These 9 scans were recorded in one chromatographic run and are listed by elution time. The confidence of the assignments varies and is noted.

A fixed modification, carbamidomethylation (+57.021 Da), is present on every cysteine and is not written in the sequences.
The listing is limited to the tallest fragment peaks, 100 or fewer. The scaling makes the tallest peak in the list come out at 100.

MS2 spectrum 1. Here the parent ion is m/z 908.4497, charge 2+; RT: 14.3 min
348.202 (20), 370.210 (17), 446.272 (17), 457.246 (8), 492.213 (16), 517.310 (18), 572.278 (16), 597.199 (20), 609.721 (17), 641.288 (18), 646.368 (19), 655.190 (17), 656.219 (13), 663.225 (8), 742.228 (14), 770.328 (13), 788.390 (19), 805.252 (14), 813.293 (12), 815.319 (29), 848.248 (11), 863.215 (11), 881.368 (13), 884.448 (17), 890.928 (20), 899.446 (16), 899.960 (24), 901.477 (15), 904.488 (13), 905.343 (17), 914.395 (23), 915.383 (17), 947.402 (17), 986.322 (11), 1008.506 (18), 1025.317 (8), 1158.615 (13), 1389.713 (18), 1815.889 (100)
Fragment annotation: 1815.89 is p+ | 641.29 is b6-H2O+ | 517.31 is y5+ | 446.27 is y4+ | 884.45 is y8-NH3+ | 370.21 is b3+ | 899.45 is p-H2O++ | 901.48 is y8+ | 770.33 is b7-NH3+ | 457.25 is b4+
Putative IDs:
1. QLQSSDQQQQQAVATR, 0.90

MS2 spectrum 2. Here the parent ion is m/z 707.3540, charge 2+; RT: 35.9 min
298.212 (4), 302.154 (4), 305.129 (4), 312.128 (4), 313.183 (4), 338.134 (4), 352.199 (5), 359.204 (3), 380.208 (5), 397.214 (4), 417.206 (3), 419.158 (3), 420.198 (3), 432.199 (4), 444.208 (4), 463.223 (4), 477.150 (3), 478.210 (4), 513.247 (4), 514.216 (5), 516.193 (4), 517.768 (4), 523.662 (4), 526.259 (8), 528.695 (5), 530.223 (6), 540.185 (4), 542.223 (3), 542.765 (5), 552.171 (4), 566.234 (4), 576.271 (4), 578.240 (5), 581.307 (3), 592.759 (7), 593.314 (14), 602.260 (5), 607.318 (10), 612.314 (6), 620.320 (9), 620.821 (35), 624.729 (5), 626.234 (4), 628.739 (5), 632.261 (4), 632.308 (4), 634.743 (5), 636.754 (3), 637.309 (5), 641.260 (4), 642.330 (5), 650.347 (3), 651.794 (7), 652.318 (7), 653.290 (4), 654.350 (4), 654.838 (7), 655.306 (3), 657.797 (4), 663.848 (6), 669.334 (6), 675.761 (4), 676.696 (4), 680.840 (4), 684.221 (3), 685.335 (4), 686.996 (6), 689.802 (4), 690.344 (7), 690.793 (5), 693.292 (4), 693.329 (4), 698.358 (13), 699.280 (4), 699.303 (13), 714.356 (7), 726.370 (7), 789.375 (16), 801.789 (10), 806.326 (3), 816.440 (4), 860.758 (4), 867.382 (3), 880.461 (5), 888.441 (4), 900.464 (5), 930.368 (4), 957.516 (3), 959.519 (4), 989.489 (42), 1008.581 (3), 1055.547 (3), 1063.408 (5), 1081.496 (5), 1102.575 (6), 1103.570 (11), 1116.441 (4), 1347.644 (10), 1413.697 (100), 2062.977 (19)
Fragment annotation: 1413.70 is p+ | 989.49 is y8+ | 789.38 is y6+ | 607.32 is b6-H2O+ | 620.32 is y10++ | 526.26 is b5+ | 654.84 is y11-H2O++ | 726.37 is b7+ | 1102.58 is y9+ | 1081.50 is b10+ | 888.44 is y7+ | 312.13 is b3+
Putative IDs:
1. SSHLTVTPEEWK, 0.99

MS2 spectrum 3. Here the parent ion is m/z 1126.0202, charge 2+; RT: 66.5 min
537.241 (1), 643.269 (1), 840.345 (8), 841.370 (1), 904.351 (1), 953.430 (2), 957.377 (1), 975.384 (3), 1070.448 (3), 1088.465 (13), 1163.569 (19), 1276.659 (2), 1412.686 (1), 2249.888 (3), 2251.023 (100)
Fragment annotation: 2251.02 is p+ | 1163.57 is y10+ | 1088.47 is b10+ | 840.35 is y7+ | 1070.45 is b10-H2O+ | 975.38 is b9+ | 953.43 is y8+ | 1276.66 is y11+ | 537.24 is y4+ | 957.38 is b9-H2O+ | 643.27 is b6+ | 904.35 is b8+
Putative IDs:
1. GIDNQDCTALPLISESTTCR, 0.45
2. GIDNQDCTAIPLISESTTCR, 0.45

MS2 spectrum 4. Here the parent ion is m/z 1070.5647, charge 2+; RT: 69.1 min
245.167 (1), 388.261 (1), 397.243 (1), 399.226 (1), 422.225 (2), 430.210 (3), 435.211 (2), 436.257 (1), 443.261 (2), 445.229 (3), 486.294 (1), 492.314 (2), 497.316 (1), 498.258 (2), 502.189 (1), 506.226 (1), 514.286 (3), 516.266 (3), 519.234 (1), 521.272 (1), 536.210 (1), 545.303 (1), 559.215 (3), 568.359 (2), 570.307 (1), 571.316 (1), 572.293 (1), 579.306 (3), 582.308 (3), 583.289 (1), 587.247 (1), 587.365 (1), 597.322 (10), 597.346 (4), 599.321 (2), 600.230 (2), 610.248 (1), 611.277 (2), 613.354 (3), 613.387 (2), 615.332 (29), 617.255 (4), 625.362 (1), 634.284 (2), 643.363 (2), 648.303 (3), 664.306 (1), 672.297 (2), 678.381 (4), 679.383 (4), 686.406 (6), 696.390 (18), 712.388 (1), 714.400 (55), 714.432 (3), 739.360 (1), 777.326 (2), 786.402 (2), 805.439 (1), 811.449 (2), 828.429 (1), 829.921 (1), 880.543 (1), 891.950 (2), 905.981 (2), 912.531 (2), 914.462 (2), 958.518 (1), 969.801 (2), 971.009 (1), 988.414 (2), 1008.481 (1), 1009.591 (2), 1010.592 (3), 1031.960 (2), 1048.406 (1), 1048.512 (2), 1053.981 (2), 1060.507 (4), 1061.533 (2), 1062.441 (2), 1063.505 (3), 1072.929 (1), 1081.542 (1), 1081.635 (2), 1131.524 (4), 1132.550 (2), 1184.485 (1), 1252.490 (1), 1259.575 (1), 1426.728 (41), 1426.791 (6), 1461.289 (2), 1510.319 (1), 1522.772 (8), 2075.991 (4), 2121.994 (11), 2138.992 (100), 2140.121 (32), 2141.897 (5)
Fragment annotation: 714.40 is b7+ | 1426.73 is y16+ | 2140.12 is p+ | 615.33 is b6+ | 696.39 is b7-H2O+ | 597.32 is b6-H2O+ | 686.41 is a7+ | 1060.51 is y12+ | 1131.52 is y13+ | 648.30 is y8+ | 445.23 is int. TTLE | 811.45 is b8+ | 1009.59 is b10+ | 397.24 is b4-H2O+
Putative IDs:
1. VTTLEAVPVVAPSDIGGGGGTSR, 0.90

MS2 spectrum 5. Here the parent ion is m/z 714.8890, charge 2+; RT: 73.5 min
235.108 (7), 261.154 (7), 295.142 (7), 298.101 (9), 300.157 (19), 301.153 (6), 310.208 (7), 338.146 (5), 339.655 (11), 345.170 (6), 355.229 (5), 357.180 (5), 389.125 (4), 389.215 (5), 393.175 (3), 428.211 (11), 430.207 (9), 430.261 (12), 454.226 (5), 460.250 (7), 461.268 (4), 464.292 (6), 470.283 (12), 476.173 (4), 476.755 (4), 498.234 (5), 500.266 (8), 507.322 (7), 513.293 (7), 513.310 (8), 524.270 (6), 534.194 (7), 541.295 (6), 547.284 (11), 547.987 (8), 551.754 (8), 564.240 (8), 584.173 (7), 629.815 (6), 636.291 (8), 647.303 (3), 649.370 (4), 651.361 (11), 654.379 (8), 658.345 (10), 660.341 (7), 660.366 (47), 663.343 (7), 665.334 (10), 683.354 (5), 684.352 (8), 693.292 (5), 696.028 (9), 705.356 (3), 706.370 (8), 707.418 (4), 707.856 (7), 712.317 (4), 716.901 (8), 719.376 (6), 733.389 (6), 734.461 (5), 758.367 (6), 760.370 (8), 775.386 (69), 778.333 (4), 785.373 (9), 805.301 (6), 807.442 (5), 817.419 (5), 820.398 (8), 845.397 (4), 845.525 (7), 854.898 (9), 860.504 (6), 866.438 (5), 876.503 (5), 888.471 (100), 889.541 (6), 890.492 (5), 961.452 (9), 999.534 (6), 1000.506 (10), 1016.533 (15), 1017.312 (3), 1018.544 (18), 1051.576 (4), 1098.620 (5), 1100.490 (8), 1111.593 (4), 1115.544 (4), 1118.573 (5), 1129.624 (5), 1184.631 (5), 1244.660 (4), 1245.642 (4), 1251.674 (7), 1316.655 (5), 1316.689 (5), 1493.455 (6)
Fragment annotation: 888.47 is y8+ | 775.39 is y7+ | 660.37 is y6+ | 300.16 is b3+ | 1016.53 is y9+ | 547.28 is y5+ | 428.21 is int. ADLQ | 658.35 is y12++ | 706.37 is p-NH3++ | 500.27 is y9-NH3++ | 654.38 is b6+ | 460.25 is y4+ | 541.30 is b5+ | 524.27 is b5-NH3+ | 758.37 is y7-NH3+ | 1129.62 is y10+ | 1244.66 is y11+ | 1111.59 is y10-H2O+
Putative IDs:
1. IADLQLDLSDGLR, 0.99

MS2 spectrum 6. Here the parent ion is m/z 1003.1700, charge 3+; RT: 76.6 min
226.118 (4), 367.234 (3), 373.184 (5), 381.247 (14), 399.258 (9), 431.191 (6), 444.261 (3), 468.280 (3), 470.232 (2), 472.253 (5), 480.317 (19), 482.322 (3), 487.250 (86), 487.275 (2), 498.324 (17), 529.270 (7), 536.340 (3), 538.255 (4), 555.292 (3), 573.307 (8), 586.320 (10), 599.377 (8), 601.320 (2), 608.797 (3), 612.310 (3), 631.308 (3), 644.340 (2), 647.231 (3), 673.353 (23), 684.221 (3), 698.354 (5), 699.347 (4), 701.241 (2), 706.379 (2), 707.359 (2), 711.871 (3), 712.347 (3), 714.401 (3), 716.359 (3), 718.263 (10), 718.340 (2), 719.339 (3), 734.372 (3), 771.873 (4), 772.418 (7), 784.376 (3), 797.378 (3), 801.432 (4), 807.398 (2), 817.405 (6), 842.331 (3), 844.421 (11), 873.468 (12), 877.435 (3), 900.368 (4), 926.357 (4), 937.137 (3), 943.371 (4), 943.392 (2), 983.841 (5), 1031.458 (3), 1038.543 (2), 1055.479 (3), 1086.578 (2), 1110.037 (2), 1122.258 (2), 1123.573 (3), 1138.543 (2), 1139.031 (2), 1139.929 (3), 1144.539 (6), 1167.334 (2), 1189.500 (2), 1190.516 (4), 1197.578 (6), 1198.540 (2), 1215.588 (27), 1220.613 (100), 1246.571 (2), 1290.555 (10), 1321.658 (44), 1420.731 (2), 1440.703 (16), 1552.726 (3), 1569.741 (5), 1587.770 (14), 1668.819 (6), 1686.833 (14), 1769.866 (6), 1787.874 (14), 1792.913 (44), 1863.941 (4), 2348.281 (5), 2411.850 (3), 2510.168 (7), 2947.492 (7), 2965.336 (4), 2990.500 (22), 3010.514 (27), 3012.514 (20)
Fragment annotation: 1220.61 is y11+ | 487.25 is y4+ | 1792.91 is y16+ | 1321.66 is y12+ | 1215.59 is b12+ | 673.35 is y6+ | 480.32 is b5-H2O+ | 498.32 is b5+ | 1440.70 is b14+ | 1686.83 is b16+ | 381.25 is b4-H2O+ | 1587.77 is b15+ | 1787.87 is b17+ | 873.47 is y8+ | 586.32 is y5+ | 399.26 is b4+ | 573.31 is int. PQFVT | 599.38 is b6+ | 772.42 is y7+ | 2510.17 is y23+ | 1668.82 is b16-H2O+ | 1144.54 is b11+ | 1197.58 is b12-H2O+ | 1769.87 is b17-H2O+ | 1569.74 is b15-H2O+ | 373.18 is int. PQF | 472.25 is int. PQFV | 226.12 is int. PQ | 801.43 is b8+ | 1863.94 is y17+ | 1123.57 is y10+ | 714.40 is b7+ | 1198.54 is b12-NH3+ | 1420.73 is y13+ | 1139.03 is y21-NH3++ | 1246.57 is y23-H2O++ | 470.23 is y4-NH3+ | 1138.54 is y21-H2O++
Putative IDs:
1. AIITVTDSNDNAPQFVTPSYTVSVPENK, 0.99

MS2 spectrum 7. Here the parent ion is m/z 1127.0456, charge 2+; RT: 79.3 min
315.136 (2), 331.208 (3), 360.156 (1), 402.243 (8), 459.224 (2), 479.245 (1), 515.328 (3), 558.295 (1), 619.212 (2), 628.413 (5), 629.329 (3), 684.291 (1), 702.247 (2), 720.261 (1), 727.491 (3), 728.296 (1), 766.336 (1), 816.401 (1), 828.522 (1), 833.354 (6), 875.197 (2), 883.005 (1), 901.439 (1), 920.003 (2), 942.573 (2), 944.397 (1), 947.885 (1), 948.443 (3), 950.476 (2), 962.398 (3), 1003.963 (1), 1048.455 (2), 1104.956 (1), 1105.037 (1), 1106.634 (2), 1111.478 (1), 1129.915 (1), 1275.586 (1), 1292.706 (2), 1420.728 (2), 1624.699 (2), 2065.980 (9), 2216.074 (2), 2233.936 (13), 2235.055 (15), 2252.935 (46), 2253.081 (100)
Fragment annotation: 2253.08 is p+ | 402.24 is y4+ | 833.35 is b8+ | 628.41 is y6+ | 331.21 is y3+ | 515.33 is y5+ | 727.49 is y7+ | 962.40 is b9+ | 702.25 is b7-H2O+ | 619.21 is b6+ | 942.57 is y9+ | 1420.73 is y13+ | 944.40 is b9-H2O+ | 720.26 is b7+ | 828.52 is y8+
Putative IDs:
1. STEGDETIEGEYNTVLIAVGR, 0.99

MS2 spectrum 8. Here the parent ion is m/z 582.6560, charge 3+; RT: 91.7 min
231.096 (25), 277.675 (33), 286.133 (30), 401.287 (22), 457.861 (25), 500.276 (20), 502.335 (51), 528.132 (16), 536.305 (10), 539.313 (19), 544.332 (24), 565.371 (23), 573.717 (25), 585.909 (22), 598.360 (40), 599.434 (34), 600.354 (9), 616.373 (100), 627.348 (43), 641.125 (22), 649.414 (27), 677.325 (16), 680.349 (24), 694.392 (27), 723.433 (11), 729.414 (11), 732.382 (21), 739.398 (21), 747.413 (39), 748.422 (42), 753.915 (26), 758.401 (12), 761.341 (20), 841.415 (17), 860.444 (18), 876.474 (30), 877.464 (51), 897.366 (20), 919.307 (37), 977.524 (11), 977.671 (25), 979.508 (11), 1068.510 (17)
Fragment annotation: 616.37 is y5+ | 502.34 is y4+ | 598.36 is y5-H2O+ | 747.41 is y6+ | 876.47 is y7+ | 565.37 is b5-H2O+ | 401.29 is y3+ | 500.28 is b8++ | 729.41 is y6-H2O+ | 977.52 is y8+
Putative IDs:
1. IKLDIWTEMNTLLR, 0.90

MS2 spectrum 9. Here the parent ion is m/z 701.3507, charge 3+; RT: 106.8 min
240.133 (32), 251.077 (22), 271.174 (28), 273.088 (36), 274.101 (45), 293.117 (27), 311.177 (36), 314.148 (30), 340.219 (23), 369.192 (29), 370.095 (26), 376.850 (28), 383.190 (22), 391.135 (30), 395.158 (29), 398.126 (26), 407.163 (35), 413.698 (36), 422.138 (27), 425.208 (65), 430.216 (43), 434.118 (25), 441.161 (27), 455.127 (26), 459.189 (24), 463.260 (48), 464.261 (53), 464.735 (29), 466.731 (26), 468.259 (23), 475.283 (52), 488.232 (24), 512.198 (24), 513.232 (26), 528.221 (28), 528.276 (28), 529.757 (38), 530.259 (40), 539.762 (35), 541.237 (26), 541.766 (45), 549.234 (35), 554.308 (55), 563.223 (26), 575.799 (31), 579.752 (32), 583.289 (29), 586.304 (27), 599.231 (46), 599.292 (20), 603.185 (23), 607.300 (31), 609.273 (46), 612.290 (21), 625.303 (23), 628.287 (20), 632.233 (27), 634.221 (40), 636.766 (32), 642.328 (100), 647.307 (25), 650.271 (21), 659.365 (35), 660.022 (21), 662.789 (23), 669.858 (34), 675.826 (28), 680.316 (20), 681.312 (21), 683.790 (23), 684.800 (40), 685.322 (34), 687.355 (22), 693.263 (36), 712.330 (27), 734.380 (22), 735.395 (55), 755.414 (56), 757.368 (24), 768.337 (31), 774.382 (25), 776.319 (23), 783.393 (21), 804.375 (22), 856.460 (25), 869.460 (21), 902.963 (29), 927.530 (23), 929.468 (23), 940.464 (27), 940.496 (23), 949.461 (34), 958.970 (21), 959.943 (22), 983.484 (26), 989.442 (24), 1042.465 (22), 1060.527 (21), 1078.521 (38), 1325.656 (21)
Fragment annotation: 475.28 is y4+ | 609.27 is b6-H2O+ | 528.22 is b5+ | 586.30 is y11-H2O++ | 1042.47 is b10+ | 734.38 is y6+ | 681.31 is b7-NH3+ | 680.32 is b7-H2O+
Putative IDs:
1. QCPAAVAQSEGGLVCVTINK, 0.60

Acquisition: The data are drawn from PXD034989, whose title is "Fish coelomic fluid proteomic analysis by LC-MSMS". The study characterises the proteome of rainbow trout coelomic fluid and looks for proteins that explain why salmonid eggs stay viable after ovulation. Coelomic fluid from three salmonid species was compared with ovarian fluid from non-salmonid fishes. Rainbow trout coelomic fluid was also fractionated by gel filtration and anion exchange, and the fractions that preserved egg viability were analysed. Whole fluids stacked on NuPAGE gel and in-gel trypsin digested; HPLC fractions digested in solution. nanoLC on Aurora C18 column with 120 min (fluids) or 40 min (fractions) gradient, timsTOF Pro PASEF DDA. The protease here was trypsin. What were the spectra measured on? timsTOF Pro.